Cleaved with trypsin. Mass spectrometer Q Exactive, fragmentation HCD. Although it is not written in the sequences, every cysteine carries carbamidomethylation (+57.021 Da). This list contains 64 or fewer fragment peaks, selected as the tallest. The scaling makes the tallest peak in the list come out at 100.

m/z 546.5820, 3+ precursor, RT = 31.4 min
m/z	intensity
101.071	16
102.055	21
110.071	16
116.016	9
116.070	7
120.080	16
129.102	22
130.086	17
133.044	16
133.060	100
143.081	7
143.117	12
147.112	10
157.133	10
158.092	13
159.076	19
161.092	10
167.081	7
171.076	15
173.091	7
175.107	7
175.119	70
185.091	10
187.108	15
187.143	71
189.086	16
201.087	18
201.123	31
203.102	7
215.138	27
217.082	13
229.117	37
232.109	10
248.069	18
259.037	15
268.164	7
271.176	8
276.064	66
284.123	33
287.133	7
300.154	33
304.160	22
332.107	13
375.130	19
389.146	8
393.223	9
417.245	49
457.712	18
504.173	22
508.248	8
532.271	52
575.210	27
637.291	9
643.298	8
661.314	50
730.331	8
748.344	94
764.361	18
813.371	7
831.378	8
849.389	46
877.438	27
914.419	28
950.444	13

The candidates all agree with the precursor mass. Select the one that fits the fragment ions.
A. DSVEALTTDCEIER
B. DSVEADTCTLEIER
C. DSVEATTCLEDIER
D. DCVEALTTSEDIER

D
Matches (b and y ions) = 3 for A, 3 for B, 5 for C and 12 for D.

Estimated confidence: 0.99
Matched peaks:
102.055,immonium E
133.044,immonium C(cam)
158.092,y(1)-NH3
161.092,int TS-CO
171.076,int TS-H2O
173.091,int EA-CO
175.107,int TT-CO
175.119,y(1)
185.091,int TT-H2O
187.143,int LT-CO
189.086,int TS
201.087,int EA
201.123,int VE-CO
203.102,int TT
215.138,int LT
217.082,int SE
229.117,int VE
248.069,a(2)
276.064,b(2)
287.133,y(2)-NH3
300.154,int VEA
304.160,y(2)
332.107,int SED
375.130,b(3)
389.146,int CVE
417.245,y(3)
504.173,b(4)
532.271,y(4)
575.210,b(5)
643.298,y(5)-H2O
661.314,y(5)
730.331,y(6)-H2O
748.344,y(6)
831.378,y(7)-H2O
849.389,y(7)
950.444,y(8)